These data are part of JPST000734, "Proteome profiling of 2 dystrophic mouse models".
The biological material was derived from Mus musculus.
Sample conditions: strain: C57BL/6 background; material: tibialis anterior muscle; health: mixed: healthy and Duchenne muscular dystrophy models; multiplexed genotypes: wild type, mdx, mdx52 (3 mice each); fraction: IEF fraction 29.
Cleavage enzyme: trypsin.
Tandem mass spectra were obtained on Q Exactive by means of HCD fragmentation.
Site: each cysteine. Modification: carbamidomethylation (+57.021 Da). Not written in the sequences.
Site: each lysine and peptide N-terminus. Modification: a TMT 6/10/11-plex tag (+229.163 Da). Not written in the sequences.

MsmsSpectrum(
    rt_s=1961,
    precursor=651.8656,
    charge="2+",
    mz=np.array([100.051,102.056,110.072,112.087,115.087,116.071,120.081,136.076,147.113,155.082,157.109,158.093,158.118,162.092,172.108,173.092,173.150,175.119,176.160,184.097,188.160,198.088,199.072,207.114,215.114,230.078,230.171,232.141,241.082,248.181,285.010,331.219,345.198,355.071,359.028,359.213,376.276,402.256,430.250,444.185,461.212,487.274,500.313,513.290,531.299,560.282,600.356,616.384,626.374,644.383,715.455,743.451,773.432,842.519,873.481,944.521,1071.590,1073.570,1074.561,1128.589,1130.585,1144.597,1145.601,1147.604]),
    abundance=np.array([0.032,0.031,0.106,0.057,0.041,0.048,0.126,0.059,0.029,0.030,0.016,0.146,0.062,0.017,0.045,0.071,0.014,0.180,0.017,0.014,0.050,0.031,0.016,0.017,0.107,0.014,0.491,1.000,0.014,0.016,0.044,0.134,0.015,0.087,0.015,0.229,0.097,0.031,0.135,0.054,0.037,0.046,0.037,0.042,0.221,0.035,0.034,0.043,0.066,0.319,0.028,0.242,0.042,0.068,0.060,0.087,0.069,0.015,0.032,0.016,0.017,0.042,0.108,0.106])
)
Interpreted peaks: 175.12 -> y1+ +R; 232.14 -> y2+ +G; 461.21 -> y5+ +GGD; 560.28 -> y6+ +V; 873.48 -> y9+ +TLV; 944.52 -> y10+ +A; 359.21 -> b1+ +E; 430.25 -> b2+ +A; 531.30 -> b3+ +T; 644.38 -> b4+ +L; 743.45 -> b5+ +V; 842.52 -> b6+ +V; 1071.59 -> b9+ +GGD; 157.11 -> y1-H2O+; 158.09 -> y1-NH3+; 215.11 -> y2-NH3+; 444.19 -> y5-NH3+; 513.29 -> b3-H2O+; 626.37 -> b4-H2O+; 331.22 -> a1+; 402.26 -> a2+; 616.38 -> a4+; 715.46 -> a5+; 155.08 -> int(AT-H2O); 173.09 -> int(AT); 230.08 -> int(GGD); 102.06 -> imm E; 112.09 -> imm R-NH3; 230.17 -> intact tag
What it could be:
1. EATLVVGGDGR [near certain, 99%]
Chemical formula: C52[13C]4H96N15[15N]O19
Precursor error: +1.9 ppm
Explained intensity: 73%
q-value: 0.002
Source protein: Phosphoglucomutase-1 (Pgm1, Q9D0F9)
Position in protein: 54-64
Cleavage: one end was not made by the enzyme